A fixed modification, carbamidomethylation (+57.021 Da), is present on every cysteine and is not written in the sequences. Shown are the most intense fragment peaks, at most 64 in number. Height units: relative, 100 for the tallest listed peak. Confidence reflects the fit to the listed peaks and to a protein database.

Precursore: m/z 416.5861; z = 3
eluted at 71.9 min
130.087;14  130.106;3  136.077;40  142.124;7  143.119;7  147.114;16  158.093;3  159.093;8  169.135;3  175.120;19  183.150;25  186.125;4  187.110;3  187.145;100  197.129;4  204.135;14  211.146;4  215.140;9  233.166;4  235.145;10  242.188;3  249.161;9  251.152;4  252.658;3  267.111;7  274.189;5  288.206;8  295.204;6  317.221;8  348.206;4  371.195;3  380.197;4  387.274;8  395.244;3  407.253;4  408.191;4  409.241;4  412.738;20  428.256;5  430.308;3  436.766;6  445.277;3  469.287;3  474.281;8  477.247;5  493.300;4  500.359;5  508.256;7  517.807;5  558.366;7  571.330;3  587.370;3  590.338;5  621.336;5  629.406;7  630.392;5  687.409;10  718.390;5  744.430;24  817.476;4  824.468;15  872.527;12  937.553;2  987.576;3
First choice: VYLKDEILVR
How sure: 99%
Modifications: none
Explained intensity: 25%
Cleavages seen: 7 of 9
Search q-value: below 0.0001
Precursor neutral mass: 1246.736 Da
Peak annotations:
136.077: Y immonium
158.093: y1-NH3
175.120: y1
235.145: a2
274.189: y2
387.274: y3
428.256: y7-NH3 2+
436.766: y7 2+
500.359: y4
629.406: y5
744.430: y6
872.527: y7

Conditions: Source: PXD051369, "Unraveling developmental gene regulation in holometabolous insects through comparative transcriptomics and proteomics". The sample material stems from Bombyx mori. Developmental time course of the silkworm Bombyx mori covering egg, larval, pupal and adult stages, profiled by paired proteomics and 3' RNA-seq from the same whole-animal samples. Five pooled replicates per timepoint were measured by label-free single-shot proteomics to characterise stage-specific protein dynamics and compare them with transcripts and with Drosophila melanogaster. Conditions of this sample: material: whole animal; time: egg, freshly laid (white); stage: egg. Peptides were produced with trypsin as the protease. Spectra from Orbitrap Exploris 480, fragmentation method HCD.